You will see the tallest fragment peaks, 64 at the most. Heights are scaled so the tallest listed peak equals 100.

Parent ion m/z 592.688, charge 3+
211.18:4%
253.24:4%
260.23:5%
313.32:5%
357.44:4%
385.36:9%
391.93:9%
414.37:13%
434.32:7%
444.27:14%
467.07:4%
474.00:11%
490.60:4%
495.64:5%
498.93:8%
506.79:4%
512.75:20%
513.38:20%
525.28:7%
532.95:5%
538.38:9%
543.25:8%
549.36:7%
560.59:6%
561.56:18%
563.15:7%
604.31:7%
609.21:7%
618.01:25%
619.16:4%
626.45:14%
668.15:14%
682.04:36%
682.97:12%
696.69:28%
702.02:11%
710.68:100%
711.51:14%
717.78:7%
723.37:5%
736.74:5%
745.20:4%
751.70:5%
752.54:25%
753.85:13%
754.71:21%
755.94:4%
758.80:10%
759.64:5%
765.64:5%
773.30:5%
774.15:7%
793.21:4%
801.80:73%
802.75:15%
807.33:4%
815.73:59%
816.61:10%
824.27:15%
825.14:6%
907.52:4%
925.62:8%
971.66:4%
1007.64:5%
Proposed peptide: LRDIQRLEPLQGPLK 0.99
Matched intensity: 46%
Backbone bonds with an ion: 11 of 14
Measured neutral mass: 1775.042 Da
Residues whose order the peaks leave open: L1-R2, I4-Q5, L7-E8
Annotated peaks:
253.24,b2-17
260.23,y2
385.36,b3
391.93,b6^2
414.37,y4
512.75,b8^2
561.56,b9^2
618.01,b10^2
626.45,b5
682.04,b11^2
696.69,y12^2
710.68,b12^2
752.54,y7
753.85,y13^2
815.73,b14^2

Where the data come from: The sample material stems from Sus scrofa domesticus. Sample conditions: strain: Pietrain; material: ejaculated spermatozoa; health: mature fertile; fraction: gel band 3; extract: SDS extraction, SDS-PAGE in-gel tryptic digest. The enzyme used for digestion was trypsin. Acquisition: CID on LTQ Orbitrap Velos. The fragment scans are low resolution (about ±0.5 m/z).